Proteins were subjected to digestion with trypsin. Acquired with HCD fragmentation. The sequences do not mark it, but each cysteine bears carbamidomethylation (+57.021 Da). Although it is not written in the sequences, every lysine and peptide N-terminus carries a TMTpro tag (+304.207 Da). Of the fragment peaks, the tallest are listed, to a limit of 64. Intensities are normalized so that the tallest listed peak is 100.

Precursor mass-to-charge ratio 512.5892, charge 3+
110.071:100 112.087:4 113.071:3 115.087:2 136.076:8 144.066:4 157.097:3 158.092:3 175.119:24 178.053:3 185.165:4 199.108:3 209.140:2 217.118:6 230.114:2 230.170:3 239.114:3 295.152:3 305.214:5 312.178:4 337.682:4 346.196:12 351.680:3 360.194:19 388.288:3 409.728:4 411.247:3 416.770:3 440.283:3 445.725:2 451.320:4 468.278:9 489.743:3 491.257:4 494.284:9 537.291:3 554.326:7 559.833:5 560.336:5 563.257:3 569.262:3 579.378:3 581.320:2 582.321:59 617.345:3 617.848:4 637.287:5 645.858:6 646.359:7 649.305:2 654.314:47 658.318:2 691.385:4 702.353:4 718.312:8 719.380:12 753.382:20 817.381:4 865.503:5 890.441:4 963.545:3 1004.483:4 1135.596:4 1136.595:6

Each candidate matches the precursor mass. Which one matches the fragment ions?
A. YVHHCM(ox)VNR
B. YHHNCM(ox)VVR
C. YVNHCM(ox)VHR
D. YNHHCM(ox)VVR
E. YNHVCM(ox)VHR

Chosen: E (YNHVCM(ox)VHR). Count of matched b and y ions: 2 for A, 2 for B, 8 for C, 6 for D and 12 for E.

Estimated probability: 99%
Explained peaks:
imm(H)	110.071
b2	582.321
y5-CH4SO	654.314
y1	175.119
y6-CH4SO	753.382
b3++	360.194
b3	719.380
y4-CH4SO	494.284
b1	468.278
y5	718.312
imm(Y)	136.076
a2	554.326
cleaved tag	305.214
y2	312.178
b3-NH3	702.353
y7-CH4SO	890.441
prec-CH4SO+++	491.257
b4++	409.728
imm(R-NH3)	112.087
y8-CH4SO	1004.483
a3	691.385
y6	817.381
y3	411.247
b3-NH3++	351.680
y2-NH3	295.152
b5++	489.743
y1-NH3	158.092
b6++	563.257
a1	440.283